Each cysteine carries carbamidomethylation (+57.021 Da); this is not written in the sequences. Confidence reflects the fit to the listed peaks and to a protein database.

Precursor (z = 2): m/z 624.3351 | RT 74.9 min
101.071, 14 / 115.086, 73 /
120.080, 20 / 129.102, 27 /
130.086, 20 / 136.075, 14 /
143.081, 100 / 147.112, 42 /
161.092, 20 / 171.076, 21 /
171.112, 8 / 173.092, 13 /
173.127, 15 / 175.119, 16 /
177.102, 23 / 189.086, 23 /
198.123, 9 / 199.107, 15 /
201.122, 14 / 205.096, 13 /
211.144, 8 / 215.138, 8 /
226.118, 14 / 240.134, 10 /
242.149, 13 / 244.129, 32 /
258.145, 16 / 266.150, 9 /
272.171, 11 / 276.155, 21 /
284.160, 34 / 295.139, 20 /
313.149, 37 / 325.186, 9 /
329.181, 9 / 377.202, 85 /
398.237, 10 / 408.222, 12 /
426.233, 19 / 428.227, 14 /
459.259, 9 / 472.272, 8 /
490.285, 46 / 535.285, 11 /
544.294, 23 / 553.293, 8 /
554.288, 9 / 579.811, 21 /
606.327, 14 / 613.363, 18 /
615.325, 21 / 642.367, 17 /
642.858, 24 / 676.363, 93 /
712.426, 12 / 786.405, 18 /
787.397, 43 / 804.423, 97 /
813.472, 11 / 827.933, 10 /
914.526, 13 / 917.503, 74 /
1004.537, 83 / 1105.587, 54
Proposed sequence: AATSLQWLTEK (99%)
Modifications: none | Calculated mass: 1246.6558 Da | Bond coverage: 9 of 10 | Precursor neutral mass: 1246.656 Da | Stretches of unproven order: none
Identified fragments: {"147.112": "y1", "276.155": "y2", "377.202": "y3", "490.285": "y4", "676.363": "y5", "804.423": "y6", "917.503": "y7", "459.259": "y7 2+", "1004.537": "y8", "1105.587": "y9", "553.293": "y9 2+", "143.081": "b2", "244.129": "b3", "129.102": "y1-H2O", "130.086": "y1-NH3", "258.145": "y2-H2O", "472.272": "y4-H2O", "786.405": "y6-H2O", "787.397": "y6-NH3", "544.294": "y9-H2O 2+", "579.811": "y10-H2O 2+", "226.118": "b3-H2O", "313.149": "b4-H2O", "426.233": "b5-H2O", "554.288": "b6-H2O", "115.086": "a2", "615.325": "precursor-H2O 2+", "161.092": "int. TS-CO", "171.076": "int. TS-H2O", "173.092": "int. AT", "173.127": "int. SL-CO", "189.086": "int. TS", "201.122": "int. SL", "215.138": "int. LT", "242.149": "int. LQ", "329.181": "int. SLQ", "428.227": "int. LQW", "101.071": "Imm-Q"}

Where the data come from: Species sampled: Marchantia polymorpha. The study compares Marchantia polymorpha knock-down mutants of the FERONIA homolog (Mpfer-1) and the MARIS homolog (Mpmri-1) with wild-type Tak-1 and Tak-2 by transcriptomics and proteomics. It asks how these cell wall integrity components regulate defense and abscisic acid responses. Experimental condition: run type: fraction series; material: thallus with rhizoids; pooled conditions: Tak-1, Tak-2, Mpfer-1, Mpmri-1; extract: strong cation exchange fractionation; fraction: SCX fraction 7. enzyme=trypsin. Note that the data were acquired on Q Exactive Plus with HCD fragmentation.